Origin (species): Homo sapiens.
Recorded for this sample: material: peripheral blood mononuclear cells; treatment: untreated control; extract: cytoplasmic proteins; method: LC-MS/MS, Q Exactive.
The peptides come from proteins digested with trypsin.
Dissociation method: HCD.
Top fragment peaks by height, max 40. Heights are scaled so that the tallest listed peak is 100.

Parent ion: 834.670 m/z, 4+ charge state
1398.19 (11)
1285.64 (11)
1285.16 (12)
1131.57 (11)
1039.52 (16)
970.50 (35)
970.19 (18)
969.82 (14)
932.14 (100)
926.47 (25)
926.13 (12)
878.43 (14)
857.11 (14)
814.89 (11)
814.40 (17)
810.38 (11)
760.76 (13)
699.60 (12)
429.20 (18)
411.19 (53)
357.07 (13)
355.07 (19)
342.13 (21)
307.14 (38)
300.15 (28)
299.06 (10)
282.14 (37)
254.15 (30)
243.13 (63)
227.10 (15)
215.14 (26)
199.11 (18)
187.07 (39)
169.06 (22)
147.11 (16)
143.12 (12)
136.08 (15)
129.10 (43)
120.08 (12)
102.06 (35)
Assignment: EGLELPEDEEEKKKQEEKKTKFENLC(+57.02)K
Probability: 90%
Theoretical neutral mass: 3334.6603 Da | Bonds covered: 8 of 26 | Neutral mass: 3334.651 Da | Order not shown by the fragments: E1-G2, P6-K19, T20-K21, F22-L25
Peak assignments:
- y1, 147.11
- y2, 307.14
- y6, 810.38
- y8, 1039.52
- y22+++, 932.14
- y23+++, 969.82
- b2, 187.07
- b3, 300.15
- b4, 429.20
- y1-H2O, 129.10
- b2-H2O, 169.06
- b3-H2O, 282.14
- b4-H2O, 411.19
- a1, 102.06
- PE-CO internal, 199.11
- LE-CO internal, 215.14
- PE internal, 227.10
- LE internal, 243.13
- PED internal, 342.13
- imm. F, 120.08